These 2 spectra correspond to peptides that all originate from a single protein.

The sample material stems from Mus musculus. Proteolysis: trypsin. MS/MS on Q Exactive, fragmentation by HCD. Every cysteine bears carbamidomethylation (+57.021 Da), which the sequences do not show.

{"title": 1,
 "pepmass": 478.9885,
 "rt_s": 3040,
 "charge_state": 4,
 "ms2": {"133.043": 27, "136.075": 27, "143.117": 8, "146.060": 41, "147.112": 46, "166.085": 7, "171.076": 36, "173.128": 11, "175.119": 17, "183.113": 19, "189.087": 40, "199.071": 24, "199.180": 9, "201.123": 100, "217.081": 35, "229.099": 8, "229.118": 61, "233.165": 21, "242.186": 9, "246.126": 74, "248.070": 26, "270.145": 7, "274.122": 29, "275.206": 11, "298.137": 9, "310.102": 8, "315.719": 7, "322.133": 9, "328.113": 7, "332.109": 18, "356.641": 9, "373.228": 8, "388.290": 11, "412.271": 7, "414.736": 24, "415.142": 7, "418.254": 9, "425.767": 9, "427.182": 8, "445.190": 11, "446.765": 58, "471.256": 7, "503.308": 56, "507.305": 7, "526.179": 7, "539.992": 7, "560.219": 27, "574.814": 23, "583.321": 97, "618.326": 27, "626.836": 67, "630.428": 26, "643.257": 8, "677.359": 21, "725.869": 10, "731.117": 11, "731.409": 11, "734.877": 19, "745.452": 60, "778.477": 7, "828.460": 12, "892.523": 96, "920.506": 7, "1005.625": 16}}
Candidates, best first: {"VESEDTSCLFDK[GG]LKK": "almost certain, 98%"}
Annotation: 133.04 -> immonium C(cam); 147.11 -> y1; 171.08 -> internal TS-18; 189.09 -> internal TS; 199.07 -> internal ES-18; 201.12 -> a2; 217.08 -> internal ES; 229.12 -> b2; 242.19 -> internal LK; 246.13 -> internal CL-28; 248.07 -> internal SC; 274.12 -> internal CL; 275.21 -> y2; 298.14 -> b3-18; 315.72 -> y4^2+; 332.11 -> internal SED; 373.23 -> y5^2+; 388.29 -> y3; 427.18 -> b4-18; 445.19 -> b4; 446.77 -> y6^2+; 471.26 -> internal DK[GG]L; 503.31 -> y7^2+; 560.22 -> b5; 574.81 -> y8-17^2+; 583.32 -> y8^2+; 618.33 -> y9-17^2+; 626.84 -> y9^2+; 630.43 -> y4; 643.26 -> b6-18; 677.36 -> y10^2+; 725.87 -> y11-18^2+; 734.88 -> y11^2+; 745.45 -> y5; 892.52 -> y6

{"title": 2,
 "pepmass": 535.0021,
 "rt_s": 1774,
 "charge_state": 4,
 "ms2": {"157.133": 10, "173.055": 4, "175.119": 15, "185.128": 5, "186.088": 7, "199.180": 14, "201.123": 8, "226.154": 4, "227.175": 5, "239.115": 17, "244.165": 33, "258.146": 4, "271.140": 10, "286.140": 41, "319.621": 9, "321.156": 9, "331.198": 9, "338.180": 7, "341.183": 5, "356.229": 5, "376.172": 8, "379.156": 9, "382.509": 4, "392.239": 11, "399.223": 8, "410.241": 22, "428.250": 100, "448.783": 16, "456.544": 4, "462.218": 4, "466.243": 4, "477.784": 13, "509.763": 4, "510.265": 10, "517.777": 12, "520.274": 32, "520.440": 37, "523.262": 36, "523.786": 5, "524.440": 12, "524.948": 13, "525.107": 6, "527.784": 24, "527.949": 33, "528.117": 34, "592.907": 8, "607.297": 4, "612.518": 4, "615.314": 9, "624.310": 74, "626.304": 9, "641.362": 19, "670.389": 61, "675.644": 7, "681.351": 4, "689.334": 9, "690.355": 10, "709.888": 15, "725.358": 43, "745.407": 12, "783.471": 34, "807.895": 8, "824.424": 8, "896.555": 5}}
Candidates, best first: {"THHDM[Oxidation]FTK[GG]GQVTTGQYR": "almost certain, 99%"}
Annotation: 175.12 -> y1; 239.12 -> b2; 319.62 -> b5^2+; 321.16 -> y2-17; 338.18 -> y2; 376.17 -> b3; 466.24 -> y3; 523.26 -> y4; 624.31 -> y5; 725.36 -> y6; 824.42 -> y7

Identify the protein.
Hypoxia-inducible factor 1-alpha (Hif1a, Q61221).

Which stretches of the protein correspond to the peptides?
THHDMFTKGQVTTGQYR (290-306), VESEDTSCLFDKLKK (378-392).

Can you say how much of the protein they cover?
Of the 836 residues in the protein, the peptides cover 32, or 4%.